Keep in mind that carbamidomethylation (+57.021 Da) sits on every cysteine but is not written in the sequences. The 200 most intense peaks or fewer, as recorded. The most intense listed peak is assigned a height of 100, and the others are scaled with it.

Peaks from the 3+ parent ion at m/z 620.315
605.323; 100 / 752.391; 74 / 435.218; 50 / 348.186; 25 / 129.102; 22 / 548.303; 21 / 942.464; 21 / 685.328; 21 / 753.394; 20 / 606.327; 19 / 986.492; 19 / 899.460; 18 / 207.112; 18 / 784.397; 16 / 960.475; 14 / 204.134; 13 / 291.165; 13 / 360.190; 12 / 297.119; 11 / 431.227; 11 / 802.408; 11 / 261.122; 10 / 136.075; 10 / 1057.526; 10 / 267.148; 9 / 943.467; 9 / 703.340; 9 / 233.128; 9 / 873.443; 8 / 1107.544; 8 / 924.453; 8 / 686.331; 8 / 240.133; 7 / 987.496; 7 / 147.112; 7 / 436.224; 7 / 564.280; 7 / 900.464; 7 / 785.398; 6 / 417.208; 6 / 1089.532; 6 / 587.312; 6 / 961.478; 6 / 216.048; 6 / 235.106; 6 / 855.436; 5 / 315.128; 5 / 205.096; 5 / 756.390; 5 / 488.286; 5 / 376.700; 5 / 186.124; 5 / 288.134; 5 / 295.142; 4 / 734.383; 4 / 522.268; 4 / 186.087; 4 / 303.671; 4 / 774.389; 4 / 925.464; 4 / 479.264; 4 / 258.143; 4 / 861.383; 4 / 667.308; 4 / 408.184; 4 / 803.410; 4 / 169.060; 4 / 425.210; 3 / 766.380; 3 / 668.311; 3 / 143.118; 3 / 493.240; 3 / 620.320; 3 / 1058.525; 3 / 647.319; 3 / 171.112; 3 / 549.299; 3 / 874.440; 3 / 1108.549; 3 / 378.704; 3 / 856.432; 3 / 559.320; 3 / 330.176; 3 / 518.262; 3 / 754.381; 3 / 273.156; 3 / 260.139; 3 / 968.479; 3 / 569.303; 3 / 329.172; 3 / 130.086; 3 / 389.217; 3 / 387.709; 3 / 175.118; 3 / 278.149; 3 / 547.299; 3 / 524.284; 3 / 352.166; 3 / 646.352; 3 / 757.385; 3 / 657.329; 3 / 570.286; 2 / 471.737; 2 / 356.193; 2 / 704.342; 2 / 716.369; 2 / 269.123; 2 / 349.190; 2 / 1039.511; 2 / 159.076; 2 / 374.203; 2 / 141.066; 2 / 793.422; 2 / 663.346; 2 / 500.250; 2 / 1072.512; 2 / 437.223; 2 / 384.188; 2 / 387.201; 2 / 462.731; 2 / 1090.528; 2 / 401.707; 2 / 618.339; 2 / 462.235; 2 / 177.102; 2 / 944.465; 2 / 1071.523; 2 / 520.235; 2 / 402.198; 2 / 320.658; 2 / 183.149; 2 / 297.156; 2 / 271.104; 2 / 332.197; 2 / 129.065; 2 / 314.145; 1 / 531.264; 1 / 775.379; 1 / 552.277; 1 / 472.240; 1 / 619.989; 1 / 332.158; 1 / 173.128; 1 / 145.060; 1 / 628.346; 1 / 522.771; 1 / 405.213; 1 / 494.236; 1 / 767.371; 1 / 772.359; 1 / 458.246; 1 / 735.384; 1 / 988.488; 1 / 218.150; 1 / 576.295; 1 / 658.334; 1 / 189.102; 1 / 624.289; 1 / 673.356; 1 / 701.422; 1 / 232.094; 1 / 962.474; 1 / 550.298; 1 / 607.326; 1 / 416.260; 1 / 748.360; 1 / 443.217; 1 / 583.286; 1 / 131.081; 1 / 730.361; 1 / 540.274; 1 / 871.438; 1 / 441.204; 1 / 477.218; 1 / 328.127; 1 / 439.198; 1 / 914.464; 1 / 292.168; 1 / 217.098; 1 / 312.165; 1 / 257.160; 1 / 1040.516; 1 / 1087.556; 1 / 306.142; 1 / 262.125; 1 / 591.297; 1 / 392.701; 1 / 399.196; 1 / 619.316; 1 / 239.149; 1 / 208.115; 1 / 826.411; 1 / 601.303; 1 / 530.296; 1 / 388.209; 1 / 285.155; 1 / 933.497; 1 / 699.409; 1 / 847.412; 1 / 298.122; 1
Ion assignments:
* 147.11 = y1 +K
* 204.13 = y2 +G
* 291.17 = y3 +S
* 348.19 = y4 +G
* 435.22 = y5 +S
* 548.30 = y6 +L
* 605.32 = y7 +G
* 752.39 = y8 +F
* 376.70 = y8²⁺
* 899.46 = y9 +F
* 986.49 = y10 +S
* 1057.53 = y11 +A
* 315.13 = b3 +EGQ
* 540.27 = b5 +KP
* 703.34 = b6 +Y
* 802.41 = b7 +V
* 401.71 = b7²⁺
* 873.44 = b8 +A
* 960.48 = b9 +S
* 1107.54 = b10 +F
* 129.10 = y1-H2O
* 130.09 = y1-NH3
* 186.12 = y2-H2O
* 273.16 = y3-H2O
* 330.18 = y4-H2O
* 417.21 = y5-H2O
* 530.30 = y6-H2O
* 587.31 = y7-H2O
* 734.38 = y8-H2O
* 968.48 = y10-H2O
* 1039.51 = y11-H2O
* 570.29 = y12-NH3²⁺
* 169.06 = b2-H2O
* 297.12 = b3-H2O
* 425.21 = b4-H2O
* 522.27 = b5-H2O
* 685.33 = b6-H2O
* 784.40 = b7-H2O
* 392.70 = b7-H2O²⁺
* 855.44 = b8-H2O
* 942.46 = b9-H2O
* 471.74 = b9-H2O²⁺
* 1089.53 = b10-H2O
* 647.32 = b12-H2O²⁺
* 159.08 = a2
* 143.12 = internal-VA-CO
* 145.06 = internal-SG
* 171.11 = internal-VA
* 177.10 = internal-FG-CO
* 186.09 = internal-GQ
* 205.10 = internal-FG
* 207.11 = internal-SF-CO
* 217.10 = internal-SF-H2O
* 232.09 = internal-SGS
* 233.13 = internal-PY-CO
* 235.11 = internal-SF
* 240.13 = internal-VAS-H2O
* 257.16 = internal-QK
* 258.14 = internal-VAS
* 261.12 = internal-PY
* 267.15 = internal-FF-CO
* 288.13 = internal-ASF-H2O
* 295.14 = internal-FF
* 306.14 = internal-ASF
* 352.17 = internal-FFG
* 360.19 = internal-PYV
* 389.22 = internal-KPY
* 405.21 = internal-VASF
* 431.23 = internal-PYVA
* 439.20 = internal-SFFG
* 488.29 = internal-KPYV
* 518.26 = internal-PYVAS
* 136.08 = immonium Y
* 208.12 = internal-SF-CO 13C
* 262.13 = internal-PY 13C
* 292.17 = y3 13C
* 298.12 = b3-H2O 13C
* 349.19 = y4 13C
* 436.22 = y5 13C
* 437.22 = y5 13C2
* 472.24 = b9-H2O²⁺ 13C
* 606.33 = y7 13C
* 607.33 = y7 13C2
* 686.33 = b6-H2O 13C
* 704.34 = b6 13C
* 735.38 = y8-H2O 13C
* 753.39 = y8 13C
* 785.40 = b7-H2O 13C
* 803.41 = b7 13C
* 856.43 = b8-H2O 13C
* 874.44 = b8 13C
* 900.46 = y9 13C
* 943.47 = b9-H2O 13C
* 944.47 = b9-H2O 13C2
* 961.48 = b9 13C
* 962.47 = b9 13C2
* 987.50 = y10 13C
* 1040.52 = y11-H2O 13C
* 1058.53 = y11 13C
* 1090.53 = b10-H2O 13C
* 1108.55 = b10 13C
Peptide matches:
1. EGQKPYVASFFGLSGSGK (0.99)
Intensity explained: 81%
Backbone bonds with an ion: 14 of 17
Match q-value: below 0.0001
Organism: Streptococcus mutans
Precursor neutral mass: 1857.923 Da

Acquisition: The specimen is from Streptococcus mutans serotype C. Enzyme: trypsin. Instrument: Q Exactive HF.